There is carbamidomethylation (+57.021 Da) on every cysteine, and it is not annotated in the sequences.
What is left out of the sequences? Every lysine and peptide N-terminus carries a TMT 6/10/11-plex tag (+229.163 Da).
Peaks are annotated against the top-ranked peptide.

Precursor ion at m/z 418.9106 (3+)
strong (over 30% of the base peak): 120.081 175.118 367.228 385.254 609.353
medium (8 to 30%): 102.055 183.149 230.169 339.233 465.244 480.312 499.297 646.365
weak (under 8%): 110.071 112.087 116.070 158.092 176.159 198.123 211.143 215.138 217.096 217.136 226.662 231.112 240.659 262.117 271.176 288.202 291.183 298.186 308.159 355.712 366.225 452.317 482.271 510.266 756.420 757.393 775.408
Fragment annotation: y1 = 175.12; y2 = 288.20; y3 = 385.25; y4 = 499.30; y5 = 646.37; y6 = 775.41; b1 = 367.23; b2 = 480.31; b2 2+ = 240.66; b3 = 609.35; b4 = 756.42; y1-NH3 = 158.09; y2-NH3 = 271.18; y4-NH3 = 482.27; y6-H2O = 757.39; a1 = 339.23; a2 = 452.32; internal-PI-CO = 183.15; internal-PI = 211.14; internal-FN = 262.12; imm. E = 102.06; imm. H = 110.07; imm. R-NH3 = 112.09; imm. F = 120.08; intact tag = 230.17
Match: HIEFNPIR
Confidence in the match: almost certain, 99%
Modified residues: only the fixed ones | Calculated monoisotopic mass: 1253.7083 Da | Bonds covered: 7 of 7 | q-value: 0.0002 | Protein match: N-acetylgalactosamine kinase (NEMVEDRAFT_v1g197607, A7RIH5) | Position in protein: 195-202 | Protein's organism: Nematostella vectensis | Order taken from the database: none

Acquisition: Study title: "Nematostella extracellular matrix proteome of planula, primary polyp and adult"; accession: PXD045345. The biological material was derived from Nematostella vectensis. Sample conditions: material: decellularized mesoglea (extracellular matrix). The peptides result from digestion with trypsin. Which instrument? Q Exactive.